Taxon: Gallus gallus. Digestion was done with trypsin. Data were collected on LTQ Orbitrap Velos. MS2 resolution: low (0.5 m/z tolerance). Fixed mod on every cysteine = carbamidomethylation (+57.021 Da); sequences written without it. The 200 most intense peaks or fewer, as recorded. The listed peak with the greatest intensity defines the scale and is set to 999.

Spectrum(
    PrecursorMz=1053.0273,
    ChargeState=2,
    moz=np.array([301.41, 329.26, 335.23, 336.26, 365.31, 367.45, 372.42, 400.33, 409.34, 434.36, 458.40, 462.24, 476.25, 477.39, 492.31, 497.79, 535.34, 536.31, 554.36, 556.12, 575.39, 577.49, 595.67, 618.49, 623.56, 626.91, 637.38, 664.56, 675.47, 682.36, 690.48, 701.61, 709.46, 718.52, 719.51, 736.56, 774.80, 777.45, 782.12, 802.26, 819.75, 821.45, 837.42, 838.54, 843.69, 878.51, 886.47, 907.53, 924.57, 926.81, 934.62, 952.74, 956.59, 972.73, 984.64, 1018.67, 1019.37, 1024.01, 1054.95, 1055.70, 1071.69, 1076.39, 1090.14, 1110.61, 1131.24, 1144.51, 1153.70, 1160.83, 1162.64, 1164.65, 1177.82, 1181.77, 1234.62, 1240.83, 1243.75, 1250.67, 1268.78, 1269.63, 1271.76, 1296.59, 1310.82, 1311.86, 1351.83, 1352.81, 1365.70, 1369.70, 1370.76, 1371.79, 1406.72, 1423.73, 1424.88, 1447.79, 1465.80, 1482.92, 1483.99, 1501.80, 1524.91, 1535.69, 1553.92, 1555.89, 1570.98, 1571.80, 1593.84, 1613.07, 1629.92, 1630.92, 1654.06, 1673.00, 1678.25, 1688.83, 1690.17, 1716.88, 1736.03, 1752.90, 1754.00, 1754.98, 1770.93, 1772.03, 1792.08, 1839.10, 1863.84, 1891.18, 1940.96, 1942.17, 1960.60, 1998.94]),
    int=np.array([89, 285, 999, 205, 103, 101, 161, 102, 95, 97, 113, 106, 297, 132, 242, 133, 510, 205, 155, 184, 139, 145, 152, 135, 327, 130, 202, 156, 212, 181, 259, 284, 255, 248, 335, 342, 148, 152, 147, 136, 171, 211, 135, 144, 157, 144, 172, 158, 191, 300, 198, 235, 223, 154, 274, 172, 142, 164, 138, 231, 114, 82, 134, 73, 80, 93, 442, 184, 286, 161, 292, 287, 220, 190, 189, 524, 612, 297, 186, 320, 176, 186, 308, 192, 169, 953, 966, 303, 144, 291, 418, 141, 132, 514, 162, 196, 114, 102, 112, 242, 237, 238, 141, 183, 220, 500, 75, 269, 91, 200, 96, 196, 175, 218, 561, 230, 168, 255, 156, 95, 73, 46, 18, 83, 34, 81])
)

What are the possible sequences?
SQLFFLTDTQELM(+15.99)TVSTK [99%]

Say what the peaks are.
y3 (335.23); y12 13C (1370.76); y12 (1369.70); y11 (1268.78); b15-NH3 (1754.00); y13 (1482.92); y5 (535.34); y10 (1153.70); b6 (736.56); b6-NH3 (719.51); b5 (623.56); b4 (476.25); y11 13C (1269.63); b12 (1423.73); b10 (1181.77); b3 (329.26); b6-H2O (718.52); b13 13C (1571.80); b13 (1570.98); b8 (952.74); b15-NH3 13C (1754.98); y14 (1629.92); b15-H2O (1752.90); y5 13C (536.31); b8-H2O (934.62); y8 (924.57); y6 (682.36); b11 (1310.82); b15 (1770.93); y13 13C (1483.99); b10-NH3 (1164.65); y8-NH3 (907.53); y10(2+) (577.49); b12-NH3 (1406.72); b7 (837.42); y13-NH3 (1465.80); b4-H2O (458.40); y4 (434.36); a3 (301.41); b14-H2O (1654.06); b17-H2O (1940.96)

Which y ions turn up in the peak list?
y3, y4, y5, y6, y8, y10, y11, y12, y13 and y14.